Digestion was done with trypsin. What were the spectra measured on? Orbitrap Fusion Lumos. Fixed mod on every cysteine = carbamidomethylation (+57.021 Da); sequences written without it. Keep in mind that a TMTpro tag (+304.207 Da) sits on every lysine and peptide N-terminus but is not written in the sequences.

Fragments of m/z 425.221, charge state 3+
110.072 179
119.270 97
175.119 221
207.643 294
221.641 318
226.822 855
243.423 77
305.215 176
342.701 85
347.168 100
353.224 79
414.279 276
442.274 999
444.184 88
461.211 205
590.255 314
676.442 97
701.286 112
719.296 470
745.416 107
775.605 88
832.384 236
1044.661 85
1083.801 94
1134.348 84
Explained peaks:
ion	m/z
immonium H	110.072
y1	175.119
b1++	221.641
intact tag	305.215
b3++	342.701
y3	347.168
a1	414.279
b1	442.274
y4-NH3	444.184
y4	461.211
y5	590.255
y6-H2O	701.286
y6	719.296
y7	832.384
Best match: HLQ(deam)ENGDR
Conf.: 99%
Also possible: none
PTMs: deamidation on Q3 | Chemical formula: C46[13C]7H85N15[15N]2O19 | Theoretical neutral mass: 1272.6383 Da | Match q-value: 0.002 | Precursor neutral mass: 1272.641 Da